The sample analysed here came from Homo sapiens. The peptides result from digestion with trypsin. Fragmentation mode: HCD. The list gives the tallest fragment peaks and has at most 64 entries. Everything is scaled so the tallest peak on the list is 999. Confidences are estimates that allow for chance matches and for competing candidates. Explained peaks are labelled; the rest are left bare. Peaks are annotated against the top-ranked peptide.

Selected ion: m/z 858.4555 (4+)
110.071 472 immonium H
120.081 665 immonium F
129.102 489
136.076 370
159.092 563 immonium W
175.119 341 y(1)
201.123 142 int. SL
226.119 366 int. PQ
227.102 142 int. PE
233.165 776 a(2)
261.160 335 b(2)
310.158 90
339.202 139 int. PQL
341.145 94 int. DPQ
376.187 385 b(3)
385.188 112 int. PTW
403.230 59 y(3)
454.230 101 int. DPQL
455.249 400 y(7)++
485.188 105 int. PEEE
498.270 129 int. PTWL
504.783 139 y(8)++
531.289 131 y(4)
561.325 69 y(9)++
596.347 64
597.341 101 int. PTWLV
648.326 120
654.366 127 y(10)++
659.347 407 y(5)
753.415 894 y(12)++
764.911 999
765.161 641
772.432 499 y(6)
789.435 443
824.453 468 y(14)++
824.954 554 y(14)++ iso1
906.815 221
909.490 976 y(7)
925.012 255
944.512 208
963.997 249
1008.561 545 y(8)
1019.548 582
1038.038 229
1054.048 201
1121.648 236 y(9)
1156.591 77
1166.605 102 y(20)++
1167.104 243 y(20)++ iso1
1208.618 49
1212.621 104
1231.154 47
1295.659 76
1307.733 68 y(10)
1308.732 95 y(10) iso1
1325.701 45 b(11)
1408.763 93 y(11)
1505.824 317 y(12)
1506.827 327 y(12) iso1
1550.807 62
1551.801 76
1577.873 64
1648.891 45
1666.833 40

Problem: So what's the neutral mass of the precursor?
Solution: Subtract 1.00728 from the m/z and multiply the result by 4: 3429.793 Da.

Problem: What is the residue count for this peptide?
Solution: 29 amino acid residues.

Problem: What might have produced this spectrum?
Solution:
* LFDPQLKEKPEEESLAAPTWLVHLQQVER (prob. 99%)